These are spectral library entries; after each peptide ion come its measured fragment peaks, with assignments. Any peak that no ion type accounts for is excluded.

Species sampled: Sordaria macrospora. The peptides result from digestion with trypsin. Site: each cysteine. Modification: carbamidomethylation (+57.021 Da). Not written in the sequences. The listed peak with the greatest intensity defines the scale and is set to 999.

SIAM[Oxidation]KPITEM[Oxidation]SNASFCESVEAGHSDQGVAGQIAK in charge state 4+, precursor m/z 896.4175
272.160 | 161 = b3+
276.137 | 74 = internal M[Oxidation]K
290.081 | 33 = internal CE
308.106 | 26 = internal FC
331.233 | 75 = y3+
347.175 | 81 = internal AM[Oxidation]K
378.131 | 28 = internal TEM[Oxidation]
419.195 | 82 = b4+
516.310 | 130 = y5+
547.290 | 32 = b5+
587.351 | 191 = y6+
743.439 | 130 = y8+
757.418 | 119 = b7+
783.897 | 39 = y16++
858.467 | 31 = b8+
871.507 | 89 = y9+
882.921 | 27 = y18-H2O++
883.414 | 42 = y18-NH3++
891.947 | 51 = y18++
986.521 | 49 = y10+
987.519 | 144 = b9+
1045.479 | 240 = y20++
1073.562 | 192 = y11+
1181.523 | 32 = y23++
1210.597 | 143 = y12+
1267.641 | 316 = y13+
1338.656 | 266 = y14+
1342.656 | 81 = b13-CH4SO+
1406.666 | 184 = b13+
1467.716 | 54 = y15+
1653.797 | 361 = y17+
1942.886 | 720 = y19+
2176.998 | 999 = y21+
2248.004 | 355 = y22+
How sure: 0.99